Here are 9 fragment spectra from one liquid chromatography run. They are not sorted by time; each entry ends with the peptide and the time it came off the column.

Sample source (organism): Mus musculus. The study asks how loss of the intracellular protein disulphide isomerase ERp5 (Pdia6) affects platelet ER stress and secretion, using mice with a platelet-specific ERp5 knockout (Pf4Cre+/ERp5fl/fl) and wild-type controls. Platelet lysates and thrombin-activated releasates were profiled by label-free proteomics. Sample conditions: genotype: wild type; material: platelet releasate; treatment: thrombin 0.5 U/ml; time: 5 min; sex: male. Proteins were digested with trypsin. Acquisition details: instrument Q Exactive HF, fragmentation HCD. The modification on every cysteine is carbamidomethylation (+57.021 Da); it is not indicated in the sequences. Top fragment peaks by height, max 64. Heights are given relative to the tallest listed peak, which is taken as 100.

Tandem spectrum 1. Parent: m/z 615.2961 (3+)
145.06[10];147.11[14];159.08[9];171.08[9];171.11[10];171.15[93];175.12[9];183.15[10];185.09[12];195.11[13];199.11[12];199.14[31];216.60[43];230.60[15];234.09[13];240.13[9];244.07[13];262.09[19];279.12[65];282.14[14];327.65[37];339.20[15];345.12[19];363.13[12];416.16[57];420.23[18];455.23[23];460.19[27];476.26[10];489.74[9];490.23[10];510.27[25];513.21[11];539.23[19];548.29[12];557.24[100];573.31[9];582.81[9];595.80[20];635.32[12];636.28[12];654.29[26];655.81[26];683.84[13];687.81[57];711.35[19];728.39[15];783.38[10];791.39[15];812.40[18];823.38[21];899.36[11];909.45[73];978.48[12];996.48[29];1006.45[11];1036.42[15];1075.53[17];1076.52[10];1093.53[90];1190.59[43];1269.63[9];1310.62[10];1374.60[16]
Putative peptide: CTTPPPPPSPTYQCLK, probability 0.99
Ion assignments: 147.11 -> y1, 420.23 -> y3, 548.29 -> y4, 711.35 -> y5, 812.40 -> y6, 909.45 -> y7, 455.23 -> y7++, 996.48 -> y8, 1093.53 -> y9, 1190.59 -> y10, 595.80 -> y10++, 262.09 -> b2, 363.13 -> b3, 460.19 -> b4, 557.24 -> b5, 654.29 -> b6, 978.48 -> y8-H2O, 489.74 -> y8-H2O++, 490.23 -> y8-NH3++, 1075.53 -> y9-H2O, 1076.52 -> y9-NH3, 1269.63 -> y11-H2O, 635.32 -> y11-H2O++, 683.84 -> y12-H2O++, 783.38 -> y14-NH3++, 244.07 -> b2-H2O, 345.12 -> b3-H2O, 539.23 -> b5-H2O, 636.28 -> b6-H2O, 234.09 -> a2, 171.11 -> int. TP-CO, 185.09 -> int. PS, 195.11 -> int. PP, 199.11 -> int. TP, 282.14 -> int. PPS, 573.31 -> int. PPPPPS
RT (min): 45.2

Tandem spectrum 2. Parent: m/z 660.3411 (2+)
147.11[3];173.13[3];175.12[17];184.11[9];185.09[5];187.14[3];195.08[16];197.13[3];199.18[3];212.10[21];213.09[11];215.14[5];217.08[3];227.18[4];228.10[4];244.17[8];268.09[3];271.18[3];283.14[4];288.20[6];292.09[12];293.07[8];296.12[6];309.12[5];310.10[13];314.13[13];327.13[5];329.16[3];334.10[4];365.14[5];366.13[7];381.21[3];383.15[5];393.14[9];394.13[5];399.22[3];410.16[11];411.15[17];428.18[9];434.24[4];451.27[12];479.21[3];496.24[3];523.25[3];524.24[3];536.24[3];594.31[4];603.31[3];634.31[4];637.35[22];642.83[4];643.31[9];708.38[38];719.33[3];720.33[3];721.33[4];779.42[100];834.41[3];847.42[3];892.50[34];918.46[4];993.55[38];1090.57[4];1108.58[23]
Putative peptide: NPDTIAAWYLR, probability 0.99
Ion assignments: 175.12 -> y1, 288.20 -> y2, 451.27 -> y3, 637.35 -> y4, 708.38 -> y5, 779.42 -> y6, 892.50 -> y7, 993.55 -> y8, 1108.58 -> y9, 603.31 -> y10++, 212.10 -> b2, 327.13 -> b3, 428.18 -> b4, 271.18 -> y2-NH3, 434.24 -> y3-NH3, 1090.57 -> y9-H2O, 594.31 -> y10-H2O++, 195.08 -> b2-NH3, 309.12 -> b3-H2O, 310.10 -> b3-NH3, 410.16 -> b4-H2O, 411.15 -> b4-NH3, 523.25 -> b5-H2O, 524.24 -> b5-NH3, 184.11 -> a2, 185.09 -> int. PD-CO, 187.14 -> int. TI-CO, 197.13 -> int. TI-H2O, 213.09 -> int. PD, 215.14 -> int. TI, 217.08 -> int. DT, 296.12 -> int. PDT-H2O, 314.13 -> int. PDT, 329.16 -> int. AAW
RT (min): 59.6

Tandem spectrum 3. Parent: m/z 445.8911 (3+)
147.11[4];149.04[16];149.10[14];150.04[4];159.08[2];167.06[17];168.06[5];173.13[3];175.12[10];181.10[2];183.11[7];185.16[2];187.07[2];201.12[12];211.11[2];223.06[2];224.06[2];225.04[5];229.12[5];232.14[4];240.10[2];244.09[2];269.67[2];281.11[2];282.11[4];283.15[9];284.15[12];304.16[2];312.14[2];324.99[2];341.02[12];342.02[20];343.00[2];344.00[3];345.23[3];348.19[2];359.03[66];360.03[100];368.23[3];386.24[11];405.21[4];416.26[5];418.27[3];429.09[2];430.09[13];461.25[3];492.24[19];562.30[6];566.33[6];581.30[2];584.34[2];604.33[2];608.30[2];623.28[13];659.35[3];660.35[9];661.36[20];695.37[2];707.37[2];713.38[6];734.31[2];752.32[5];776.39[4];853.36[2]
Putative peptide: KGTVPTEMSTER, probability 0.99
Ion assignments: 175.12 -> y1, 304.16 -> y2, 405.21 -> y3, 492.24 -> y4, 623.28 -> y5, 312.14 -> y5++, 752.32 -> y6, 386.24 -> b4, 584.34 -> b6, 713.38 -> b7, 734.31 -> y6-H2O, 368.23 -> b4-H2O, 566.33 -> b6-H2O, 695.37 -> b7-H2O, 348.19 -> b7-H2O++
RT (min): 29.1

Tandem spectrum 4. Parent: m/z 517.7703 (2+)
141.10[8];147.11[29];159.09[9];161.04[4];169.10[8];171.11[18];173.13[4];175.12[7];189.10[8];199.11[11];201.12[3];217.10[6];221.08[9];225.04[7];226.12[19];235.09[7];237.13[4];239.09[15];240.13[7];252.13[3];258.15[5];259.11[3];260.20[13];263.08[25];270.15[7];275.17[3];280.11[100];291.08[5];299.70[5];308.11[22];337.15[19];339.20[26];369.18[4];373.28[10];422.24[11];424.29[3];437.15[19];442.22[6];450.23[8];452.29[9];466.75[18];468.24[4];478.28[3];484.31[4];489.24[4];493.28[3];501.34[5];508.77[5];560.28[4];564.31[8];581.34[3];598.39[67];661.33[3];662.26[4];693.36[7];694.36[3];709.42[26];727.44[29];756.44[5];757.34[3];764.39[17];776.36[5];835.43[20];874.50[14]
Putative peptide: CFEPQLLK, probability 0.99
Ion assignments: 147.11 -> y1, 260.20 -> y2, 373.28 -> y3, 501.34 -> y4, 598.39 -> y5, 299.70 -> y5++, 727.44 -> y6, 874.50 -> y7, 308.11 -> b2, 437.15 -> b3, 662.26 -> b5, 484.31 -> y4-NH3, 709.42 -> y6-H2O, 757.34 -> b6-H2O, 280.11 -> a2, 508.77 -> precursor-H2O++, 226.12 -> int. PQ, 339.20 -> int. PQL, 452.29 -> int. PQLL
RT (min): 49.4

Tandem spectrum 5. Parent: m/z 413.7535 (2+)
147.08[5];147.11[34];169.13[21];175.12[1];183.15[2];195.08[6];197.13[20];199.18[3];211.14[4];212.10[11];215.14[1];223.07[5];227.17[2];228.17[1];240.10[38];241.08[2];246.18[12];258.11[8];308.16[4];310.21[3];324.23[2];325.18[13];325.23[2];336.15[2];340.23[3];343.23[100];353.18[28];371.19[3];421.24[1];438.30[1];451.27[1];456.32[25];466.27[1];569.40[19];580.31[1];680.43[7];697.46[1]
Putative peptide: EQLLPVK, probability 0.99
Ion assignments: 147.11 -> y1, 246.18 -> y2, 343.23 -> y3, 456.32 -> y4, 569.40 -> y5, 697.46 -> y6, 258.11 -> b2, 371.19 -> b3, 228.17 -> y2-H2O, 325.23 -> y3-H2O, 680.43 -> y6-NH3, 240.10 -> b2-H2O, 241.08 -> b2-NH3, 353.18 -> b3-H2O, 466.27 -> b4-H2O, 169.13 -> int. PV-CO, 183.15 -> int. LP-CO, 197.13 -> int. PV, 199.18 -> int. LL-CO, 211.14 -> int. LP, 227.17 -> int. LL, 310.21 -> int. LPV, 324.23 -> int. LLP
RT (min): 43.6

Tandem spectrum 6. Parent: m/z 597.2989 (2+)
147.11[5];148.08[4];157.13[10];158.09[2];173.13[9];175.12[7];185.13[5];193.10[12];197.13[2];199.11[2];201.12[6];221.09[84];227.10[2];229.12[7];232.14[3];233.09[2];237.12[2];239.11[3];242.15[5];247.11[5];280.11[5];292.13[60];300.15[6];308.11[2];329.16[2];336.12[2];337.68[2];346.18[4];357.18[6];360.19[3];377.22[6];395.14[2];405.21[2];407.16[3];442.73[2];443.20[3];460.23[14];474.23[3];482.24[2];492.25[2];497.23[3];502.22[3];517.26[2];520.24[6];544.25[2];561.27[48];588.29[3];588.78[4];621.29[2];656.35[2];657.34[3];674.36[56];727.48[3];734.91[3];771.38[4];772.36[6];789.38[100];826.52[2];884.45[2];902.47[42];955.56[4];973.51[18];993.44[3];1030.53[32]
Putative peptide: YGALDLTNNGR, probability 0.99
Ion assignments: 175.12 -> y1, 232.14 -> y2, 346.18 -> y3, 460.23 -> y4, 561.27 -> y5, 674.36 -> y6, 337.68 -> y6++, 789.38 -> y7, 902.47 -> y8, 973.51 -> y9, 1030.53 -> y10, 221.09 -> b2, 292.13 -> b3, 405.21 -> b4, 520.24 -> b5, 158.09 -> y1-NH3, 329.16 -> y3-NH3, 443.20 -> y4-NH3, 544.25 -> y5-NH3, 656.35 -> y6-H2O, 771.38 -> y7-H2O, 772.36 -> y7-NH3, 884.45 -> y8-H2O, 442.73 -> y8-H2O++, 502.22 -> b5-H2O, 193.10 -> a2, 377.22 -> a4, 588.29 -> precursor-H2O++, 588.78 -> precursor-NH3++, 157.13 -> int. AL-CO, 185.13 -> int. AL, 201.12 -> int. LD-CO, 229.12 -> int. LD, 242.15 -> int. GAL, 300.15 -> int. ALD, 357.18 -> int. GALD
RT (min): 43.0

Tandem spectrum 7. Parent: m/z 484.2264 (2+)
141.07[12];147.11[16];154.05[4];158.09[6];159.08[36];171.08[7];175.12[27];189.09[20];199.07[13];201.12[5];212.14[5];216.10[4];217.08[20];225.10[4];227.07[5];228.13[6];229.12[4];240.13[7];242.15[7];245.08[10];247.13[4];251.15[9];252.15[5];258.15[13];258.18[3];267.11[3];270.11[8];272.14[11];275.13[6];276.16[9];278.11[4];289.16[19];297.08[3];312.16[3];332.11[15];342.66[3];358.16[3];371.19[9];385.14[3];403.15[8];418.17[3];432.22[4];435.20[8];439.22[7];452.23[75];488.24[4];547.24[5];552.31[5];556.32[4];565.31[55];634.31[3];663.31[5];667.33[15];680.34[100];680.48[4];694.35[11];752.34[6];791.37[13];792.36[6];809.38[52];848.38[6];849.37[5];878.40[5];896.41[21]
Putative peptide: ASEDIYNR, probability 0.99
Ion assignments: 175.12 -> y1, 289.16 -> y2, 452.23 -> y3, 565.31 -> y4, 680.34 -> y5, 809.38 -> y6, 896.41 -> y7, 159.08 -> b2, 403.15 -> b4, 158.09 -> y1-NH3, 272.14 -> y2-NH3, 435.20 -> y3-NH3, 663.31 -> y5-NH3, 791.37 -> y6-H2O, 792.36 -> y6-NH3, 878.40 -> y7-H2O, 141.07 -> b2-H2O, 270.11 -> b3-H2O, 385.14 -> b4-H2O, 189.09 -> int. SE-CO, 199.07 -> int. SE-H2O, 201.12 -> int. DI-CO, 217.08 -> int. SE, 227.07 -> int. ED-H2O, 229.12 -> int. DI, 245.08 -> int. ED, 278.11 -> int. YN, 332.11 -> int. SED, 358.16 -> int. EDI
RT (min): 27.2

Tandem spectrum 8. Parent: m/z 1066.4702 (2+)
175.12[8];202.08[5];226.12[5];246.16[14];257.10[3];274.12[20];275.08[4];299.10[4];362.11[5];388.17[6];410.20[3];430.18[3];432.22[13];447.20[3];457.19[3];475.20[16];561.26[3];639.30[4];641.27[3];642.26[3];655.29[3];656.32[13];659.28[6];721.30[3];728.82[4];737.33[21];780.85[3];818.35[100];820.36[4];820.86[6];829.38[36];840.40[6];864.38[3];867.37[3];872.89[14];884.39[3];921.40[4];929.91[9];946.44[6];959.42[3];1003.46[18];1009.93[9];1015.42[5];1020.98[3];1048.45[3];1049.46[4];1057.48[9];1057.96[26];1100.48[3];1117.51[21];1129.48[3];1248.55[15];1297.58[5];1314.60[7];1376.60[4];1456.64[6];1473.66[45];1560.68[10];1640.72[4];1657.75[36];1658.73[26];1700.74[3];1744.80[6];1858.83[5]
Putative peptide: LCNSPSPQMNGKPCEGEAR, probability 0.99
Ion assignments: 175.12 -> y1, 246.16 -> y2, 432.22 -> y4, 561.26 -> y5, 721.30 -> y6, 818.35 -> y7, 946.44 -> y8, 1003.46 -> y9, 1117.51 -> y10, 1248.55 -> y11, 1376.60 -> y12, 1473.66 -> y13, 737.33 -> y13++, 1560.68 -> y14, 780.85 -> y14++, 1657.75 -> y15, 829.38 -> y15++, 1744.80 -> y16, 872.89 -> y16++, 1858.83 -> y17, 929.91 -> y17++, 1009.93 -> y18++, 274.12 -> b2, 388.17 -> b3, 475.20 -> b4, 659.28 -> b6, 884.39 -> b8, 1015.42 -> b9, 1129.48 -> b10, 1314.60 -> b12, 1700.74 -> b15, 1100.48 -> y10-NH3, 1456.64 -> y13-NH3, 728.82 -> y13-NH3++, 1640.72 -> y15-NH3, 820.36 -> y15-H2O++, 820.86 -> y15-NH3++, 864.38 -> y16-NH3++, 921.40 -> y17-NH3++, 457.19 -> b4-H2O, 641.27 -> b6-H2O, 642.26 -> b6-NH3, 867.37 -> b8-NH3, 1297.58 -> b12-NH3, 447.20 -> a4, 1057.48 -> precursor-H2O++, 1057.96 -> precursor-NH3++, 202.08 -> int. NS, 226.12 -> int. PQ, 275.08 -> int. CN, 362.11 -> int. CNS, 410.20 -> int. PSPQ, 655.29 -> int. PSPQMN, 656.32 -> int. PQMNGK
RT (min): 32.1

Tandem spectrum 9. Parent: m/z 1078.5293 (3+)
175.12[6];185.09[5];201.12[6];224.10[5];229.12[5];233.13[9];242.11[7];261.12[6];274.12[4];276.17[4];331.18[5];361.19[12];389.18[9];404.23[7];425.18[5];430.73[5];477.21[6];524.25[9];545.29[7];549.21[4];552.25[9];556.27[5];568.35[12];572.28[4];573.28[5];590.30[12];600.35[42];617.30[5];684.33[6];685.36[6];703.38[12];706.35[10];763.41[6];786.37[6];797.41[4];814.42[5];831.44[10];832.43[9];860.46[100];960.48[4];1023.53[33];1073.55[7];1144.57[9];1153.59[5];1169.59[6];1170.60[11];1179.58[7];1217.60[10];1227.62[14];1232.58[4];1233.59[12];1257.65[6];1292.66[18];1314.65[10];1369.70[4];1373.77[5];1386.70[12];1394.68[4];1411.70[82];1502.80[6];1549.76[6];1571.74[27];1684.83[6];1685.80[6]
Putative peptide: GGSFQLLQGGQALEYLCPSGFYPYPVQTR, probability 0.99
Ion assignments: 175.12 -> y1, 276.17 -> y2, 404.23 -> y3, 600.35 -> y5, 763.41 -> y6, 860.46 -> y7, 430.73 -> y7++, 1023.53 -> y8, 1170.60 -> y9, 1227.62 -> y10, 1314.65 -> y11, 1411.70 -> y12, 706.35 -> y12++, 1571.74 -> y13, 786.37 -> y13++, 1684.83 -> y14, 477.21 -> b5, 590.30 -> b6, 703.38 -> b7, 831.44 -> b8, 1073.55 -> b11, 1144.57 -> b12, 1257.65 -> b13, 1386.70 -> b14, 1549.76 -> b15, 1394.68 -> y12-NH3, 572.28 -> b6-H2O, 814.42 -> b8-NH3, 185.09 -> int. PS, 224.10 -> int. PSG-H2O, 233.13 -> int. YP-CO, 242.11 -> int. PSG, 261.12 -> int. YP, 274.12 -> int. LC, 552.25 -> int. PSGFY
RT (min): 63.6